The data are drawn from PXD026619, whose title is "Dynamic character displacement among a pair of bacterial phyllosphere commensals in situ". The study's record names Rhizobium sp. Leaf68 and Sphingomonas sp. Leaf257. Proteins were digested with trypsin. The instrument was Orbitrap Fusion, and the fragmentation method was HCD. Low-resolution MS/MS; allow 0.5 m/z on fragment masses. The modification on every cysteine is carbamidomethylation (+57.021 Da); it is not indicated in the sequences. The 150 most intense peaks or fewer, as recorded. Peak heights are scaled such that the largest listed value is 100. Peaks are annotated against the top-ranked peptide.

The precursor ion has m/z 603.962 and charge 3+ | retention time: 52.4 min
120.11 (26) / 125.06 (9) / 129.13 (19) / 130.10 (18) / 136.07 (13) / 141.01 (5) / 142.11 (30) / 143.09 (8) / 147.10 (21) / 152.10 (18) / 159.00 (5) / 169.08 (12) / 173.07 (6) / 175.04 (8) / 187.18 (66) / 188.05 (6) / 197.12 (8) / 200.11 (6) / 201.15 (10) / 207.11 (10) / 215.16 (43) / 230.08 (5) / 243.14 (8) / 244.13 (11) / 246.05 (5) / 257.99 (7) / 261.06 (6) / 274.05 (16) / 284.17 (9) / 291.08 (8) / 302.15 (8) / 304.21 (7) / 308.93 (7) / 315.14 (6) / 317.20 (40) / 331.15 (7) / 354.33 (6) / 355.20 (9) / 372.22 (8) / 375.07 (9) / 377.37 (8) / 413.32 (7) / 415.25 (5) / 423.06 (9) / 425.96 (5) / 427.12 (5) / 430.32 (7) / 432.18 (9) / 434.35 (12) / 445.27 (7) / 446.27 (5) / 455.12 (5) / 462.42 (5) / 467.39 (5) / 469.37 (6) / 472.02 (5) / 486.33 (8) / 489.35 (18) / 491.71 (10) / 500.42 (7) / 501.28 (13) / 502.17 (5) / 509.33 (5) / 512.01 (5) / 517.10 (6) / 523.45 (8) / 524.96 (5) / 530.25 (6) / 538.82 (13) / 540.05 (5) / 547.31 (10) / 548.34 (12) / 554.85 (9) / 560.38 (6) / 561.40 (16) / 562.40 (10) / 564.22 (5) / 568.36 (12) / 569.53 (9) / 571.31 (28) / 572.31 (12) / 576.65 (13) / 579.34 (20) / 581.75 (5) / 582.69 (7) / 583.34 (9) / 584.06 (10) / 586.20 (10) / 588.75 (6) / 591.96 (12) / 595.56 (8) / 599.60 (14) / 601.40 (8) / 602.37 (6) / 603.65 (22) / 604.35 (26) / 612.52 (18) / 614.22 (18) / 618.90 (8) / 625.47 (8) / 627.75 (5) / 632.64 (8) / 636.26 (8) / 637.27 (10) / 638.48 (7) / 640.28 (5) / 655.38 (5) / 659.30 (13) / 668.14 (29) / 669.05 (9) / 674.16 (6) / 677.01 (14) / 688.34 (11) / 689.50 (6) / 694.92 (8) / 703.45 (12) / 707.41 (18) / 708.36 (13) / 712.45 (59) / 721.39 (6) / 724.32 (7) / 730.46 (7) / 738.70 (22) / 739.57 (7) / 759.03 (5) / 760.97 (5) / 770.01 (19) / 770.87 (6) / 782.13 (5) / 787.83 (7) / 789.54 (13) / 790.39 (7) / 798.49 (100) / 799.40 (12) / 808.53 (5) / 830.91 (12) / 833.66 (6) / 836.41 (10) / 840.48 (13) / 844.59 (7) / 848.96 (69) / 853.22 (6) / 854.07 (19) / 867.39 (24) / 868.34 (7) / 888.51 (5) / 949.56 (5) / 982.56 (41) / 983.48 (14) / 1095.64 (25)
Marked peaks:
  147.10 y1
  317.20 y3
  432.18 y4
  579.34 y5
  707.41 y6
  867.39 y7
  434.35 y7++
  982.56 y8
  491.71 y8++
  1095.64 y9
  548.34 y9++
  677.01 y11++
  712.45 y12++
  770.01 y13++
  798.49 y14++
  848.96 y15++
  215.16 b2
  586.20 b6
  129.13 y1-H2O
  243.14 y2-NH3
  197.12 b2-H2O
  187.18 a2
  244.13 a3
  120.11 imm(F)
  868.34 y7 13C
  983.48 y8 13C
Matches: {"LTGDAQEIDCKFDGIK": "99%"}
PTMs: only the fixed ones; Monoisotopic mass: 1808.8615 Da; Intensity explained: 38%; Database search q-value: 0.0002; Neutral mass: 1808.864 Da; Stretches of unproven order: G14-I15